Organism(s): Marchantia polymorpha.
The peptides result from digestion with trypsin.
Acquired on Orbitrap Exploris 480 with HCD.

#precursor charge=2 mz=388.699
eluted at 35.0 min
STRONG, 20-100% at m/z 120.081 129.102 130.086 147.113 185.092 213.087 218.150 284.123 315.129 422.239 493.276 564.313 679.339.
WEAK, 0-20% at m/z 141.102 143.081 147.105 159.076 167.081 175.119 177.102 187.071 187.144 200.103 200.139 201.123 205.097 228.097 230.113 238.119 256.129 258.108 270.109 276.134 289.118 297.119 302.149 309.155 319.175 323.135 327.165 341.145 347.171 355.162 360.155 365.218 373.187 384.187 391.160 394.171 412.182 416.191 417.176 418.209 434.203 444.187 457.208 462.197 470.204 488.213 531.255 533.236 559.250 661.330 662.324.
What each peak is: 147.11: y(1) +K, 218.15: y(2) +A, 365.22: y(3) +F, 422.24: y(4) +G, 493.28: y(5) +A, 564.31: y(6) +A, 679.34: y(7) +D, 213.09: b(2) +PD, 284.12: b(3) +A, 355.16: b(4) +A, 412.18: b(5) +G, 559.25: b(6) +F, 129.10: y(1)-H2O, 130.09: y(1)-NH3, 200.14: y(2)-H2O, 201.12: y(2)-NH3, 661.33: y(7)-H2O, 394.17: b(5)-H2O, 185.09: a(2), 256.13: a(3), 327.17: a(4), 384.19: a(5), 531.26: a(6), 143.08: int(AA), 159.08: int(DA-CO), 177.10: int(GF-CO), 187.07: int(DA), 200.10: int(AAG), 205.10: int(GF), 258.11: int(DAA), 276.13: int(AGF), 315.13: int(DAAG), 347.17: int(AAGF), 120.08: imm. F
First choice: PDAAGFAK
Est. probability: 99%
Modifications: none
Calculated monoisotopic mass: 775.3865 Da
Bonds covered: 7 of 7
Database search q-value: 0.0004
Precursor neutral mass: 775.383 Da
Termini: one end was not made by the enzyme